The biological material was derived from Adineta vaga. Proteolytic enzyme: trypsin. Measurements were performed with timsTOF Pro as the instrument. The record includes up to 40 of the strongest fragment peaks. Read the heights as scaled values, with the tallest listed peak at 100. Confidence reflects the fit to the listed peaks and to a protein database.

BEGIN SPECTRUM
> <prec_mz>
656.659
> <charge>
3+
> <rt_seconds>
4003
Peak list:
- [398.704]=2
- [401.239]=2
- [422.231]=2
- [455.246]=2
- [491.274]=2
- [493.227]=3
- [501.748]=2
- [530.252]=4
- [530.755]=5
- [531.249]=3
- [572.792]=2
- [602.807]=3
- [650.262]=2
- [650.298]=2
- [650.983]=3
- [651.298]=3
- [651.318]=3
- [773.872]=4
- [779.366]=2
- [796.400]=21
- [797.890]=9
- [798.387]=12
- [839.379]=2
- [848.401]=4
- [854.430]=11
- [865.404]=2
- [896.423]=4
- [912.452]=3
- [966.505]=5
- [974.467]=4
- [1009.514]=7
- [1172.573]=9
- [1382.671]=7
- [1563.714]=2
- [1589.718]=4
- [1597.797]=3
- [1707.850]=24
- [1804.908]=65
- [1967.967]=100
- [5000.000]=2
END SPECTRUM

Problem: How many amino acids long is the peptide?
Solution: Residue count: 16.

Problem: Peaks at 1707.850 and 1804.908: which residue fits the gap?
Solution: The observed gap, 97.058, agrees with the residue mass of proline (P), 97.053.

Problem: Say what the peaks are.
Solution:
y6: 796.40
y6²⁺: 398.70
y7²⁺: 455.25
y8: 966.51
y10²⁺: 602.81
y13²⁺: 797.89
y14: 1707.85
y14²⁺: 854.43
y15: 1804.91
b7: 865.40
b9²⁺: 530.25
b10: 1172.57
b13²⁺: 773.87
y6-NH3: 779.37
b8-NH3²⁺: 493.23
prec-NH3³⁺: 650.98
prec: 1967.97
internal-PNYFQ: 650.30
b9²⁺+i: 530.76
prec-NH3³⁺+i: 651.32
y13²⁺+i: 798.39

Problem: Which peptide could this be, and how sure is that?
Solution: {"YPLNFETHGIPNYFQK": 0.99}

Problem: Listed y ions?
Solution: y6, y7, y8, y10, y13, y14 and y15.

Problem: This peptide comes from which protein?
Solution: ER membrane protein complex subunit 7 beta-sandwich domain-containing protein (EDS130_LOCUS3735, A0A813RA42, Adineta ricciae), residues 164 to 179 (other genes whose proteins hold it: 2).

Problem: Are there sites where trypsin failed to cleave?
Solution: Missed cleavages: none.